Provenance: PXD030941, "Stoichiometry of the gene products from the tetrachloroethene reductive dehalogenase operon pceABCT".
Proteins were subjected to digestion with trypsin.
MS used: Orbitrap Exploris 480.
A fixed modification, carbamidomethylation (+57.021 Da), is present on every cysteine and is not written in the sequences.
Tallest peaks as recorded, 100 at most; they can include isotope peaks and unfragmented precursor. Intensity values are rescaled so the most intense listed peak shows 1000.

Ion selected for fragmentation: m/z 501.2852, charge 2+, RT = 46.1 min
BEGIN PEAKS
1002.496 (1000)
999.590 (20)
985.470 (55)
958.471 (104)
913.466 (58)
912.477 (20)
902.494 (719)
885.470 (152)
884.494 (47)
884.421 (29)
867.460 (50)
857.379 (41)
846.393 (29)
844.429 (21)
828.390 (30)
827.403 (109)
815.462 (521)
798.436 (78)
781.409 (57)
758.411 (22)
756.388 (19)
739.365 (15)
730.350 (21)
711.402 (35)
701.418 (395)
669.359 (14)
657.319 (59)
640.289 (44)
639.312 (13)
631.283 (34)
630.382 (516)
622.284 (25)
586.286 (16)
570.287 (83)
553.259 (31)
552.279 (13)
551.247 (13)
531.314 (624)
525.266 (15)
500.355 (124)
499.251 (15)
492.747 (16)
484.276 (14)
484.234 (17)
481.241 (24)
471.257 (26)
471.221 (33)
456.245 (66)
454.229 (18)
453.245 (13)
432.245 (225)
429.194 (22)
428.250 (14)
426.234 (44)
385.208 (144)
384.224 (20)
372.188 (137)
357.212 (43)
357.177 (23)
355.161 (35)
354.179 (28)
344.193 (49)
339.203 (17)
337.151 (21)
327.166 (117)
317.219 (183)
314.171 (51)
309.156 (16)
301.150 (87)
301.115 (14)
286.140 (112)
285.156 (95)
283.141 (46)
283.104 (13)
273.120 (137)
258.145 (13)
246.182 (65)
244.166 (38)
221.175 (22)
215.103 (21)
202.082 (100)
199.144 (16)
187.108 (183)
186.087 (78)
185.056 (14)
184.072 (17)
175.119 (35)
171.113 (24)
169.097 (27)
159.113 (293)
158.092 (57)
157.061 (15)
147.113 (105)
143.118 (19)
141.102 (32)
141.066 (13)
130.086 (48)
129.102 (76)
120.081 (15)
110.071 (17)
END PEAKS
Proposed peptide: VSNAVVDAVK (firm)
Molecular formula: C43H76N12O15
Monoisotopic mass: 1000.5553 Da
Error: +0.5 ppm
Intensity explained: 65%
Backbone bonds with an ion: 9 of 9
Neutral mass: 1000.556 Da
Peptide ends: one end was not made by the enzyme
Residues whose order the peaks leave open: none
Ion assignments: y1-H2O 129.102; y1-NH3 130.086; internal AV-CO 143.118; y1 147.113; internal NA-CO 158.092; a2 159.113; b2-H2O 169.097; internal AV 171.113; internal SN-H2O 184.072; internal NA 186.087; b2 187.108; internal VV 199.144; internal SN 202.082; internal VD 215.103; y2 246.182; internal SNA 273.120; b3-H2O 283.141; internal NAV 285.156; internal VDA 286.140; b3 301.150; internal VVD 314.171; y3 317.219; a4 344.193; b4-H2O 354.179; b4-NH3 355.161; b4 372.188; internal NAVV 384.224; internal AVVD 385.208; y4 432.245; b5-H2O 453.245; b5-NH3 454.229; b5 471.257; y5 531.314; y6 630.382; y7 701.418; b8-NH3 739.365; b8 756.388; y8-NH3 798.436; y8 815.462; y9-NH3 885.470; y9 902.494